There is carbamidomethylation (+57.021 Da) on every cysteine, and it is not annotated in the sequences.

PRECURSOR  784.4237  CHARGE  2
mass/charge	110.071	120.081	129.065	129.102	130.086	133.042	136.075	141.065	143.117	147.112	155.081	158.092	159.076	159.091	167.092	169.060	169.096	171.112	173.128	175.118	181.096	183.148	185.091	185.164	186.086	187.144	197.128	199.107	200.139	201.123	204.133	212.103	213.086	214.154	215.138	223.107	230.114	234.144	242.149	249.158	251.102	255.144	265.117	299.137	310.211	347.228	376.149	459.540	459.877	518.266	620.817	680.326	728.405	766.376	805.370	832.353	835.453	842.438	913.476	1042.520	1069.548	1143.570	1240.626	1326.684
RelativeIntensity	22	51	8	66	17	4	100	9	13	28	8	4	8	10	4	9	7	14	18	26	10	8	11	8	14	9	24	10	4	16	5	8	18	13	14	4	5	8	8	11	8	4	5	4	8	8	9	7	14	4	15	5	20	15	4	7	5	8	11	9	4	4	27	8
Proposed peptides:
#1 ITIPTEANPLSQQR (firm, 99%)
Modified residues: none
Error: -2.4 ppm
Share of listed intensity explained: 22%
Observed mass: 1566.833 Da
Residues whose order the peaks leave open: I1-T2, P9-L10, S11-Q13
Assigned peaks:
158.092,y1-NH3
175.118,y1
187.144,a2
197.128,b2-H2O
215.138,b2
310.211,b3-H2O
518.266,y4
620.817,y11++
728.405,y6
842.438,y7
913.476,y8
1042.520,y9
1143.570,y10
1240.626,y11

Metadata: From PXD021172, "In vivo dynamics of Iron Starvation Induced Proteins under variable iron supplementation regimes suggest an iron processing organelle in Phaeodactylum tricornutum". Sample origin: Phaeodactylum tricornutum. Cleaved with trypsin. Instrument used: Q Exactive Plus.